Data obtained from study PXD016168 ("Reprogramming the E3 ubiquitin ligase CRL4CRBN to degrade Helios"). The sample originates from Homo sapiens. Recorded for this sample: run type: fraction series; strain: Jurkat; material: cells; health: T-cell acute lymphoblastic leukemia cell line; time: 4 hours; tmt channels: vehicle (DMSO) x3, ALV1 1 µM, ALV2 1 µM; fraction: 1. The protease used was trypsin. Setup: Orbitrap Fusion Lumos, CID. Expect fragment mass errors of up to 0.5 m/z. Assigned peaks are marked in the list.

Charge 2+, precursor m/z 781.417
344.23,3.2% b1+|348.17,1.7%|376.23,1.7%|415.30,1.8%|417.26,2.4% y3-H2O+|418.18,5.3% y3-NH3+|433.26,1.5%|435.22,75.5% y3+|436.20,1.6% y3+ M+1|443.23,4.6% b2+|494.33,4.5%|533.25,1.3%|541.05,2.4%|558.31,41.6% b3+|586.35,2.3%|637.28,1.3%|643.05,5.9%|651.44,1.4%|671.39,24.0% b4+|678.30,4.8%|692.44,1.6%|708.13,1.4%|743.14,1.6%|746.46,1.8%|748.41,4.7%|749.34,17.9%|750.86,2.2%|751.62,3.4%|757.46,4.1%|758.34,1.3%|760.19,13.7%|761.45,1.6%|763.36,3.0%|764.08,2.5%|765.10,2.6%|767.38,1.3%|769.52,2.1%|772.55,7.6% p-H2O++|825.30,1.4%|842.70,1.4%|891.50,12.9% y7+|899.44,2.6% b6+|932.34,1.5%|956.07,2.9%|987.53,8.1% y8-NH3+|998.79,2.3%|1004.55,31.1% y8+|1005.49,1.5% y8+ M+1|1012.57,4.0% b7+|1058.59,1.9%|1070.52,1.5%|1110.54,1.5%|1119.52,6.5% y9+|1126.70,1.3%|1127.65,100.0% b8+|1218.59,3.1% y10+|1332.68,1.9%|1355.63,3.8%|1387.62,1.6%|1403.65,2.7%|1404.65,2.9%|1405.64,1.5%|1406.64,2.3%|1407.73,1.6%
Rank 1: [+229.1629]-NVDIPMLDPYR, probability 99%
Share of listed intensity explained: 72%
Cleavages seen: 7 of 10
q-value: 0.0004
Protein's organism: Homo sapiens
Measured neutral mass: 1560.819 Da